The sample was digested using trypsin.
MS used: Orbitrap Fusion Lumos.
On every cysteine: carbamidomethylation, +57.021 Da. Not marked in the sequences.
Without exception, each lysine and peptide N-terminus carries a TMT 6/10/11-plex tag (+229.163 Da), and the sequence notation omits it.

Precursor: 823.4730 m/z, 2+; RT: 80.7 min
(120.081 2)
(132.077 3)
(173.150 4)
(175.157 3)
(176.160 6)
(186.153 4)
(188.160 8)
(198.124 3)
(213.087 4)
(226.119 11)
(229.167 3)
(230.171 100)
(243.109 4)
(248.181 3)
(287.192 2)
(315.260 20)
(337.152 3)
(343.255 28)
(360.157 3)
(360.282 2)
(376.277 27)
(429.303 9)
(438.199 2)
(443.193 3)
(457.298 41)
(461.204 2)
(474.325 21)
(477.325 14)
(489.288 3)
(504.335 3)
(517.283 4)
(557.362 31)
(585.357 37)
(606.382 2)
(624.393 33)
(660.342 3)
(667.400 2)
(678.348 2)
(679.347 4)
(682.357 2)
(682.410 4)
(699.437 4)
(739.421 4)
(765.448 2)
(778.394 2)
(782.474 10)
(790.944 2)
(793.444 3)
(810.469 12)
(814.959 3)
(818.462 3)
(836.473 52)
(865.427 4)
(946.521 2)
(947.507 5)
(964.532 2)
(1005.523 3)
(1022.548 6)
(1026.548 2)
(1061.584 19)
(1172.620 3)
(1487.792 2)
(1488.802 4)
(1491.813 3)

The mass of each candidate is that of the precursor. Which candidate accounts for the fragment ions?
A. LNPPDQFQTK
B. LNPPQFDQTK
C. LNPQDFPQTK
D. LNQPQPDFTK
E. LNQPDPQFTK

D.

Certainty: 99%
Annotation: 230.171 [tag ion] | 836.473 [y5] | 457.298 [b2] | 585.357 [b3] | 624.393 [y3] | 557.362 [a3] | 343.255 [b1] | 376.277 [y1] | 315.260 [a1] | 1061.584 [y7] | 477.325 [y2] | 810.469 [b5] | 226.119 [int QP] | 782.474 [a5] | 429.303 [a2] | 1022.548 [b7] | 947.507 [y6-NH3] | 682.410 [b4] | 213.087 [int PD] | 243.109 [int NQ] | 739.421 [y4] | 360.157 [int PDF] | 814.959 [precursor-NH3(2+)] | 1005.523 [b7-NH3] | 1172.620 [y8-NH3] | 198.124 [int QP-CO] | 793.444 [b5-NH3] | 818.462 [y5-H2O] | 438.199 [int PQPD] | 946.521 [y6-H2O] | 964.532 [y6] | 461.204 [int PDFT] | 120.081 [immonium F] | 606.382 [y3-H2O]